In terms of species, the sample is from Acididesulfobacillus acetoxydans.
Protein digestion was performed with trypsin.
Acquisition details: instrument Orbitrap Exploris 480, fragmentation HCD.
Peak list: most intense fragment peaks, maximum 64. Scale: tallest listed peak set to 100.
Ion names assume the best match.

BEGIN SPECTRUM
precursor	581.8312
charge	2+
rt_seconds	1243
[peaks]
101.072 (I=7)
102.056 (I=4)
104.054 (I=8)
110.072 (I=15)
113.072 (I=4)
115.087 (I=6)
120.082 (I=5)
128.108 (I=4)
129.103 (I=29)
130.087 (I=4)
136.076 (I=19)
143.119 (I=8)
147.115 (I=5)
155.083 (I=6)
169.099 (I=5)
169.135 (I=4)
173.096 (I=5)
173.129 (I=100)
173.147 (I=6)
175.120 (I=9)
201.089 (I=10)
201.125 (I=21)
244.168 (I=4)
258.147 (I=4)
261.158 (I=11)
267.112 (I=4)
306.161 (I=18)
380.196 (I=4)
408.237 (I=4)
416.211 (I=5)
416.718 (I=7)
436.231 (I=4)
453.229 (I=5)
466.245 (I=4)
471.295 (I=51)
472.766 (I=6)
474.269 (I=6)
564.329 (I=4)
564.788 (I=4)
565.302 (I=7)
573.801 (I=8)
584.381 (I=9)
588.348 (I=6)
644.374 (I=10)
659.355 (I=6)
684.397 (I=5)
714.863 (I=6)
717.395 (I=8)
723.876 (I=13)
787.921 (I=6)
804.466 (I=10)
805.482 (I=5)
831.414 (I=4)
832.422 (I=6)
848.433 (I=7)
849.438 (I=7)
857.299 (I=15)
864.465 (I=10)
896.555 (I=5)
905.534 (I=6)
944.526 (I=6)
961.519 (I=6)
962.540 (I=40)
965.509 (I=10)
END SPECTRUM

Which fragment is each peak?
147.115 -> y1; 261.158 -> y2; 471.295 -> y4; 584.381 -> y5; 804.466 -> y7; 962.540 -> y9; 201.125 -> b2; 258.147 -> b3; 129.103 -> y1-H2O; 130.087 -> y1-NH3; 944.526 -> y9-H2O; 472.766 -> y9-H2O++; 173.129 -> a2; 136.076 -> Imm-Y

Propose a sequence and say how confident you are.
  TVGTGYLPINK	99%

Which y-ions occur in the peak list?
y1, y2, y4, y5, y7 and y9.

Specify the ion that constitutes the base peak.
m/z 173.129: a2, the first 2 residues (TV), charge 1+, minus CO.

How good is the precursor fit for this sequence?
The theoretical m/z is 581.8270, which gives an error of +7.3 ppm.